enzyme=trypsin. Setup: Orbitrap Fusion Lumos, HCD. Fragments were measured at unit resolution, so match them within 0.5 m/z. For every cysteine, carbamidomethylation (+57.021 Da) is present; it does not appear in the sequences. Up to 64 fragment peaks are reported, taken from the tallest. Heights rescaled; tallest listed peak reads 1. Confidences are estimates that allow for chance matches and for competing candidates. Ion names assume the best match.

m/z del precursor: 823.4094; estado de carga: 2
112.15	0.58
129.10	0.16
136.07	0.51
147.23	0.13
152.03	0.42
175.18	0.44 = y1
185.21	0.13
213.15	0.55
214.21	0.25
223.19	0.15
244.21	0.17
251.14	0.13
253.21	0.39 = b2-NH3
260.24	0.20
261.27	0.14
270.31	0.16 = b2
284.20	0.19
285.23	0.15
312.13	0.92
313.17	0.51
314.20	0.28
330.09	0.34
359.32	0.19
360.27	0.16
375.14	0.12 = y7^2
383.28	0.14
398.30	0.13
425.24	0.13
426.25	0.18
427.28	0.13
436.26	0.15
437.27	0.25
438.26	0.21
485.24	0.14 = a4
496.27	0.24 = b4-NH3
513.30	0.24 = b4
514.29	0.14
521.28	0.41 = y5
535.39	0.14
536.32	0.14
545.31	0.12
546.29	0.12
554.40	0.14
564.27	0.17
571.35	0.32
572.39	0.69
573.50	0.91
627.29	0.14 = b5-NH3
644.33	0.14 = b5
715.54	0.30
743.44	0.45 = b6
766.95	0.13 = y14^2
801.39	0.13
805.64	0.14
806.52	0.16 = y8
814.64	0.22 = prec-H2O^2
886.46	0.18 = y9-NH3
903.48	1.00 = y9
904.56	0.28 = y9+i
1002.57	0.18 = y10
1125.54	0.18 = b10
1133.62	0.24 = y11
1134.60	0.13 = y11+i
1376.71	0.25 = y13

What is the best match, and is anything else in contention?
1. IRNEMVPGVEGGMTR: 99%

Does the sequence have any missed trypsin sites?
Missed cleavages: 1; C-terminal to R2.

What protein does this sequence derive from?
Aconitate hydratase A (acnA, P25516), residues 726 to 740.